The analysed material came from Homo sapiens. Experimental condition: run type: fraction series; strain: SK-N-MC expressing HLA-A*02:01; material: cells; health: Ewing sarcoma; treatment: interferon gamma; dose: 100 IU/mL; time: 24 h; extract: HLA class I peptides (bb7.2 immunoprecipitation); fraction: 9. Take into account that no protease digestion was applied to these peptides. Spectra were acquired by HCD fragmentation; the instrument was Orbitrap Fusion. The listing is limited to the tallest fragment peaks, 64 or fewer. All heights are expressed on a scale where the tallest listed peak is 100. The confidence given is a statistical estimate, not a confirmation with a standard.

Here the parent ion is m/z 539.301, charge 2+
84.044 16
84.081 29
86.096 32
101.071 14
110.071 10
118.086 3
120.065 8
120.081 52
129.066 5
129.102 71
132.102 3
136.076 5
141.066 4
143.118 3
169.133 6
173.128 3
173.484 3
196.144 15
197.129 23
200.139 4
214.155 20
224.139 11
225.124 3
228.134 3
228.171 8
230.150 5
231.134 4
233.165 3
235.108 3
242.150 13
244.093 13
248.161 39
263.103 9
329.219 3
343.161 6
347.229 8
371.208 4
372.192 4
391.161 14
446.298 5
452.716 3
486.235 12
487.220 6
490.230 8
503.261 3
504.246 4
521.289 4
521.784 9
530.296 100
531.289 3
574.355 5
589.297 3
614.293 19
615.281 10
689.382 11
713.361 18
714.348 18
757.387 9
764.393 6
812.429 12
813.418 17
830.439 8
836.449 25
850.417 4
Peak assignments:
m/z 120.07: y1 +T
m/z 248.16: y2 +K
m/z 347.23: y3 +V
m/z 446.30: y4 +V
m/z 574.36: y5 +Q
m/z 689.38: y6 +D
m/z 836.45: y7 +F
m/z 242.15: b2 +QL
m/z 504.25: b4 +FD
m/z 830.44: b7 +QVV
m/z 230.15: y2-H2O
m/z 231.13: y2-NH3
m/z 329.22: y3-H2O
m/z 224.14: b2-H2O
m/z 225.12: b2-NH3
m/z 371.21: b3-H2O
m/z 372.19: b3-NH3
m/z 486.24: b4-H2O
m/z 487.22: b4-NH3
m/z 614.29: b5-H2O
m/z 615.28: b5-NH3
m/z 713.36: b6-H2O
m/z 714.35: b6-NH3
m/z 812.43: b7-H2O
m/z 813.42: b7-NH3
m/z 101.07: a1
m/z 214.16: a2
m/z 530.30: p-H2O²⁺
m/z 200.14: internal-QV-CO
m/z 228.13: internal-QV
m/z 228.17: internal-VK
m/z 235.11: internal-FD-CO
m/z 244.09: internal-DQ
m/z 263.10: internal-FD
m/z 343.16: internal-DQV
m/z 391.16: internal-FDQ
m/z 490.23: internal-FDQV
m/z 84.04: imm Q-NH3
m/z 84.08: imm K-NH3
m/z 86.10: imm L/I
m/z 120.08: imm F
Best match: QLFDQVVKT
Estimated confidence: 99%
Molecular formula: C49H80N12O15; Calculated monoisotopic mass: 1076.5866 Da; Backbone bonds with an ion: 7 of 8; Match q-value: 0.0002; Order not fixed by the main ion series: Q1-L2